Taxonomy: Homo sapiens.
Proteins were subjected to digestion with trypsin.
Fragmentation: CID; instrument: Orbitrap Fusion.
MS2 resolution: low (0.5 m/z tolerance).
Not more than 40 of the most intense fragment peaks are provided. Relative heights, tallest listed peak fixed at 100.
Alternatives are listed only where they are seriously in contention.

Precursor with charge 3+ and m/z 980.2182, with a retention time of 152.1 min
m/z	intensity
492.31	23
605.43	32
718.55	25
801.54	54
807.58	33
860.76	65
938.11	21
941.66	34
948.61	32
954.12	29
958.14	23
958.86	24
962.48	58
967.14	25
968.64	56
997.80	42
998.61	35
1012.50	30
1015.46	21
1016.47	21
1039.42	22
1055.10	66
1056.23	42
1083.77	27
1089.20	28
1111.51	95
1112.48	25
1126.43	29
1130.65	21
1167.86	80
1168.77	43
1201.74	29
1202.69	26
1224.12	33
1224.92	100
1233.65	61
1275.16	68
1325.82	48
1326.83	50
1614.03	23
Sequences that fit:
* (+229.16)-LVMVEPVEAQPTTLADAIILLTESR [fairly confident, 90%]
Modified residues: a TMT 6/10/11-plex tag on the N-terminus
Calculated monoisotopic mass: 2937.6300 Da
Precursor error: +1.0 ppm
Cleavages seen: 9 of 24
From protein: Calpain-15 (CAPN15, O75808)
Location: 939-963
Peak annotations: 492.31 = y4; 605.43 = y5; 718.55 = y6; 801.54 = b5; 807.58 = y15++; 860.76 = b14-H2O++; 962.48 = b16++; 997.80 = b7 or b17++; 1111.51 = b19++; 1130.65 = y10; 1167.86 = b20++; 1201.74 = y11; 1202.69 = y11 13C; 1224.12 = b21++; 1275.16 = b22++; 1325.82 = b10; 1326.83 = b10 13C; 1614.03 = y15